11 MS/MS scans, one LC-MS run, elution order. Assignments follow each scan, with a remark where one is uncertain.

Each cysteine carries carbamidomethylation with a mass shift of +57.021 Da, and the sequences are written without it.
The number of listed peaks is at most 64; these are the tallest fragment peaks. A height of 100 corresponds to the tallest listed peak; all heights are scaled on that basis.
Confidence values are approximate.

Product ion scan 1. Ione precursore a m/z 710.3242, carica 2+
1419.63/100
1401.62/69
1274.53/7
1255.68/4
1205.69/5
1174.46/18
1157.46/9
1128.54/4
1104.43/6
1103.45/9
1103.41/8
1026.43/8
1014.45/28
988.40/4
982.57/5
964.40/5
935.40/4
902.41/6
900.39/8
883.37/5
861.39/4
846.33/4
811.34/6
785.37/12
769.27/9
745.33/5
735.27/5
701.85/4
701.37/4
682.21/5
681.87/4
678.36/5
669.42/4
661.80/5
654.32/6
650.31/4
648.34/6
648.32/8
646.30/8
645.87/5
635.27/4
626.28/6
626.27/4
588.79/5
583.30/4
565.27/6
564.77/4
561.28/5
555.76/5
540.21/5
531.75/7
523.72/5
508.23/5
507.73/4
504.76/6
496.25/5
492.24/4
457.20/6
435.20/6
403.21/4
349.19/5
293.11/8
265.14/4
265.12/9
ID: EYLNDHSEDAVK (confidence 0.99)
Fragment matches: 265.12 a2+ | 293.11 b2+ | 507.73 y9++ | 555.76 y10-NH3++ | 561.28 y5+ | 635.27 b5+ | 648.32 y6+ | 785.37 y7+ | 883.37 y8-NH3+ | 900.39 y8+ | 988.40 b8+ | 1014.45 y9+ | 1103.41 b9+ | 1157.46 b10-NH3+ | 1174.46 b10+ | 1419.63 prec+

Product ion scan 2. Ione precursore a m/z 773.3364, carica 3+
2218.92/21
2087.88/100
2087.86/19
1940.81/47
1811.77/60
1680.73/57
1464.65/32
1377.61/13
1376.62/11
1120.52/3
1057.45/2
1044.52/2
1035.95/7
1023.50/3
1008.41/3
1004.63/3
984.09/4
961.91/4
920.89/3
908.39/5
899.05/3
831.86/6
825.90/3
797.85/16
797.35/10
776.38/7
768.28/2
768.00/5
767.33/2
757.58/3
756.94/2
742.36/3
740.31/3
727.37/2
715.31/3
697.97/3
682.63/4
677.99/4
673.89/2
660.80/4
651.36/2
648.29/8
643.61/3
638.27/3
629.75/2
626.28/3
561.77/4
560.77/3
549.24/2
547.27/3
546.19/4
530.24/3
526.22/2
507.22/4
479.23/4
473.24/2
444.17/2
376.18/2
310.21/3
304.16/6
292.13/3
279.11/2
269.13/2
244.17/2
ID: VMFEMSESGAETQDKTQDER (confidence 0.99)
Fragment matches: 304.16 y2+ | 473.24 int TQDK | 479.23 a4+ | 507.22 b4+ | 560.77 y9++ | 638.27 b5+ | 648.29 y5+ | 660.80 y11++ | 740.31 y19+++ | 767.33 prec-H2O+++ | 776.38 y6+ | 797.35 y14++ | 797.85 y14++ 13C | 831.86 y15-H2O++ | 961.91 y17-H2O++ | 1120.52 y9+ | 1377.61 y12+ | 1464.65 y13+ | 1680.73 y15+ | 1811.77 y16+ | 1940.81 y17+ | 2087.88 y18+ | 2218.92 y19+

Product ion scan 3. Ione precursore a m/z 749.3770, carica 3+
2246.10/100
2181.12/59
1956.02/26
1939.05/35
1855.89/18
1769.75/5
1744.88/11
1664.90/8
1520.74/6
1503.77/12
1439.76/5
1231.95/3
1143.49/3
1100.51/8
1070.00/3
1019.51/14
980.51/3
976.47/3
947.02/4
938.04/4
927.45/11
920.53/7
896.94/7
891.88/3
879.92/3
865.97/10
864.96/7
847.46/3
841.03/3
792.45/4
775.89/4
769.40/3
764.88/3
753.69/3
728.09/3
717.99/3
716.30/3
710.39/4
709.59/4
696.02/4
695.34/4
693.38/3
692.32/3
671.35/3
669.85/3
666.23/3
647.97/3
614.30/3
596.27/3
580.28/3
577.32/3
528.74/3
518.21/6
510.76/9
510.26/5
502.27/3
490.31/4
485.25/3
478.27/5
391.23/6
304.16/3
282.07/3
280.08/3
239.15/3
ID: M(+15.99)CPLPKPMQKPGM(+15.99)IDVPFK (confidence 0.90)
Fragment matches: 280.08 a2+ | 391.23 y3+ | 478.27 y9-CH4SO++ | 485.25 int KPMQ | 490.31 y4+ | 510.26 y9++ | 518.21 b4+ | 614.30 b10++ | 695.34 y12-NH3++ | 864.96 y15++ | 1019.51 y9+ | 1439.76 y13-CH4SO+ | 1503.77 y13+ | 1664.90 y15-CH4SO+ | 1855.89 b16+ | 1939.05 y17+ | 2246.10 prec+

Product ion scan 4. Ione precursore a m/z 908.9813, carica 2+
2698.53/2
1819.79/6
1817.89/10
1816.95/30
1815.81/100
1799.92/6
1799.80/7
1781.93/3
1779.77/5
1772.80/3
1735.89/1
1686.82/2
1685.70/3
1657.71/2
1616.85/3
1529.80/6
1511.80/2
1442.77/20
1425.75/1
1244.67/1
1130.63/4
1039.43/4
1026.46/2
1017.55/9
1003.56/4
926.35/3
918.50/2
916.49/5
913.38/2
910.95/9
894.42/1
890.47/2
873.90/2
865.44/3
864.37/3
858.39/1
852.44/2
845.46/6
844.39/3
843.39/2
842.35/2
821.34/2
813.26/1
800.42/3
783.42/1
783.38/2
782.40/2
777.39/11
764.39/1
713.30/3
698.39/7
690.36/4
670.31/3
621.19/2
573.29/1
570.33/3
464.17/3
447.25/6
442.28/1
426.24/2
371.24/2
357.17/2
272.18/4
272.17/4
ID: LSSSPTNLTAFQQAVPR (confidence 0.99)
Fragment matches: 272.17 y2+ | 357.17 b4-H2O+ | 371.24 y3+ | 426.24 int PTNL | 442.28 y4+ | 570.33 y5+ | 573.29 b6+ | 670.31 b7-NH3+ | 698.39 y6+ | 782.40 b8-H2O+ | 783.38 b8-NH3+ | 800.42 b8+ | 845.46 y7+ | 852.44 y16++ | 916.49 y8+ | 1017.55 y9+ | 1130.63 y10+ | 1244.67 y11+ | 1425.75 y13-NH3+ | 1442.77 y13+ | 1511.80 y14-H2O+ | 1529.80 y14+ | 1616.85 y15+ | 1686.82 y16-NH3+ | 1816.95 prec+

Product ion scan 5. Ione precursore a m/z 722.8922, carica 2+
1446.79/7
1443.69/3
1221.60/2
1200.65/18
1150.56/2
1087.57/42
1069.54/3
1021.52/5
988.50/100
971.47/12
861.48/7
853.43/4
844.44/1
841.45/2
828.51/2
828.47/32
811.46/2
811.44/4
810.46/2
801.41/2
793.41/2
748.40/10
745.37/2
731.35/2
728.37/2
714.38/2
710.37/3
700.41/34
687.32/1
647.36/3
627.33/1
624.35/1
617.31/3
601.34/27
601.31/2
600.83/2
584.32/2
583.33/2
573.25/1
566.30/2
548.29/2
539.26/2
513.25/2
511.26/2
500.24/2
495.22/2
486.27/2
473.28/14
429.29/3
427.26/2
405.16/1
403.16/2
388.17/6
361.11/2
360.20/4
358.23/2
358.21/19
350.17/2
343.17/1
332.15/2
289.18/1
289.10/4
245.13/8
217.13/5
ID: MLLVCQVQLNAR (confidence 0.99)
Fragment matches: 217.13 a2+ | 245.13 b2+ | 289.10 int CQ | 343.17 y3-NH3+ | 358.21 b3+ | 360.20 y3+ | 388.17 int VCQ | 473.28 y4+ | 486.27 int LLVC | 584.32 y5-NH3+ | 600.83 y10++ | 601.34 y5+ | 617.31 b5+ | 700.41 y6+ | 714.38 prec-NH3++ | 745.37 b6+ | 811.44 y7-NH3+ | 828.47 y7+ | 844.44 b7+ | 971.47 y8-NH3+ | 988.50 y8+ | 1087.57 y9+ | 1200.65 y10+

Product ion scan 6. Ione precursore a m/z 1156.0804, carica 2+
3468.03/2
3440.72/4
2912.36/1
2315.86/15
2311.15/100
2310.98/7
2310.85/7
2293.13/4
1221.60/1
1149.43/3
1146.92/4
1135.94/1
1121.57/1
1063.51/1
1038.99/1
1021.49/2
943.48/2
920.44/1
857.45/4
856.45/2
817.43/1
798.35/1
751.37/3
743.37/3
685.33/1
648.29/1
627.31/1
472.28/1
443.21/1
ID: LQGTGSQAISFTVTSDM(+15.99)VPSIR (confidence 0.90)
Fragment matches: 472.28 y4+ | 743.37 b8+ | 856.45 b9+ | 920.44 y8+ | 943.48 b10+ | 1021.49 y9+ | 1221.60 y11+ | 2311.15 prec+

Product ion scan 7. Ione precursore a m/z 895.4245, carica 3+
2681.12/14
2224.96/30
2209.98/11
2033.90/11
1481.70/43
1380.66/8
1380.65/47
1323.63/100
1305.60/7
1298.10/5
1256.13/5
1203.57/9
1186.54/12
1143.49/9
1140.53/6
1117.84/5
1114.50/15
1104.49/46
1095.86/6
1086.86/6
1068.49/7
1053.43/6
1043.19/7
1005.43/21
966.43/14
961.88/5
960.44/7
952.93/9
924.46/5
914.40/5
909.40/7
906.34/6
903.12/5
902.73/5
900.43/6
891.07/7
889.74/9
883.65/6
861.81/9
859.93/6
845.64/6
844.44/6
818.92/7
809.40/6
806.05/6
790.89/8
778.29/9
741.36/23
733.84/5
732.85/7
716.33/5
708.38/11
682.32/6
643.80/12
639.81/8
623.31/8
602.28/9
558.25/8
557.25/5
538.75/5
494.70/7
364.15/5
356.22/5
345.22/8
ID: YAEENNGINVVTGPIFDNNYDGLR (confidence 0.90)
Fragment matches: 345.22 y3+ | 364.15 b3+ | 557.25 y9++ | 623.31 y5+ | 682.32 y12-NH3++ | 732.85 y13-NH3++ | 741.36 y13++ | 778.29 b7+ | 790.89 y14++ | 889.74 prec-NH3+++ | 966.43 y8+ | 1005.43 b9+ | 1104.49 b10+ | 1186.54 b11-NH3+ | 1203.57 b11+ | 1305.60 y11-H2O+ | 1323.63 y11+ | 1380.65 y12+ | 1481.70 y13+

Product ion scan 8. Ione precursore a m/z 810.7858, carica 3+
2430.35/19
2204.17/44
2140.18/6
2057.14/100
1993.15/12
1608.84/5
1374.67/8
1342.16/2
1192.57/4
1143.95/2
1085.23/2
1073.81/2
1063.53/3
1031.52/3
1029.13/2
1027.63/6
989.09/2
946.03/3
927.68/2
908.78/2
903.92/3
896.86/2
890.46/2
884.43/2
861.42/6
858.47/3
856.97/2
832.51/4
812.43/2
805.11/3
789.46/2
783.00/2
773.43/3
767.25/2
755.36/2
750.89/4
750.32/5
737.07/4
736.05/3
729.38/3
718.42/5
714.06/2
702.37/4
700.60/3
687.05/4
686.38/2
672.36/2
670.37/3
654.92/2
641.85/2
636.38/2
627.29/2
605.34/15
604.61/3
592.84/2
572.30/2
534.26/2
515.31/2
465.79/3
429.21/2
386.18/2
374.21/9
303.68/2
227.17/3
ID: LLM(+15.99)PALM(+15.99)VTTGKDPVLLPVFSR (confidence 0.90)
Fragment matches: 227.17 b2+ | 374.21 b3+ | 429.21 int LM(+15.99)PA | 465.79 y8++ | 605.34 y5+ | 686.38 y19+++ | 702.37 b13++ | 718.42 y6+ | 750.89 b14++ | 805.11 prec-NH3+++ | 856.97 b16++ | 1027.63 y9+ | 2057.14 y19+ | 2140.18 y20-CH4SO+ | 2204.17 y20+

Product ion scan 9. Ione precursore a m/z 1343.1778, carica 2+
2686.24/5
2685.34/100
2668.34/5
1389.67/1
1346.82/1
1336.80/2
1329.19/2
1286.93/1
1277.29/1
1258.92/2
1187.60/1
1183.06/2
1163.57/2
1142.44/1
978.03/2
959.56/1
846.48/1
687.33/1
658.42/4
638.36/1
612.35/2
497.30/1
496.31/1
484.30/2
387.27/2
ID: QALWLADDEEGVGAAEALGMTAVLVR (confidence 0.60)
Fragment matches: 387.27 y3+ | 612.35 b5+ | 658.42 y6+ | 846.48 y8+ | 959.56 y9+ | 2685.34 prec+

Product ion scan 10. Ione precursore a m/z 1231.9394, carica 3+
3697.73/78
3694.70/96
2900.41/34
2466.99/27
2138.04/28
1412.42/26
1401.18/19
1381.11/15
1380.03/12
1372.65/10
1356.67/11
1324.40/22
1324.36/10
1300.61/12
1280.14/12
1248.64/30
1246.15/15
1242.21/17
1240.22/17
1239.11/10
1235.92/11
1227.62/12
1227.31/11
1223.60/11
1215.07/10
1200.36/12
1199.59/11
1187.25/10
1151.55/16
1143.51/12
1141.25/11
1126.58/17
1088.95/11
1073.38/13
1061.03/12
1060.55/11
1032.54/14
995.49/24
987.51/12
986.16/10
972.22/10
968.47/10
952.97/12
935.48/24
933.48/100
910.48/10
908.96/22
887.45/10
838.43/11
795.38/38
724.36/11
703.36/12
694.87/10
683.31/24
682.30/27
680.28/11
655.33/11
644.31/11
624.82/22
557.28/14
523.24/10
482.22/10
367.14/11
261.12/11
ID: (-17.03)-QELQEALTSM(+15.99)GLGSLFSSPNLSGVSEVPLQVSSM(+15.99)R (confidence 0.60)
Fragment matches: 482.22 b4+ | 624.82 y11++ | 682.30 b6+ | 795.38 b7+ | 933.48 y8+ | 995.49 y19++ | 1032.54 y9+ | 1248.64 y11+ | 1300.61 b12+

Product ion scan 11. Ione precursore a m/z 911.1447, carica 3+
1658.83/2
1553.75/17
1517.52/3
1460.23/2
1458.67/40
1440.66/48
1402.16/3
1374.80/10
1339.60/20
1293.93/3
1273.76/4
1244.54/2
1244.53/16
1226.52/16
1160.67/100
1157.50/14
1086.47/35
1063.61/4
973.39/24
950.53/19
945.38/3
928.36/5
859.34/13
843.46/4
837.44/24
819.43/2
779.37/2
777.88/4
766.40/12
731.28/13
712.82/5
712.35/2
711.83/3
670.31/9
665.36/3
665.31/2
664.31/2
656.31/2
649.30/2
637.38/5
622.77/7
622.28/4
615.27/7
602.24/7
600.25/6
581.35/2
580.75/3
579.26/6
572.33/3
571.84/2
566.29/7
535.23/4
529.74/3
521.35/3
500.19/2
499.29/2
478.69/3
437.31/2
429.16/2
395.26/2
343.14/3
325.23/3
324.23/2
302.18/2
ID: MPGGCVEQNLASITLPLIATVYLDR (confidence 0.95)
Fragment matches: 324.23 int LPL | 343.14 b4+ | 395.26 int PLIA | 437.31 int LPLI | 566.29 y4+ | 571.84 y10-H2O++ | 572.33 y10-NH3++ | 602.24 b6+ | 637.38 y11++ | 665.36 y5+ | 731.28 b7+ | 766.40 y6+ | 819.43 y7-H2O+ | 837.44 y7+ | 859.34 b8+ | 950.53 y8+ | 973.39 b9+ | 1063.61 y9+ | 1086.47 b10+ | 1157.50 b11+ | 1160.67 y10+ | 1226.52 b12-H2O+ | 1244.54 b12+ | 1273.76 y11+ | 1339.60 b13-H2O+ | 1374.80 y12+ | 1440.66 b14-H2O+ | 1458.67 b14+ | 1553.75 b15-H2O+

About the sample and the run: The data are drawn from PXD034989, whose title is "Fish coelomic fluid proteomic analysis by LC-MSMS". Enzyme used for proteolysis: trypsin. Spectrometer: timsTOF Pro.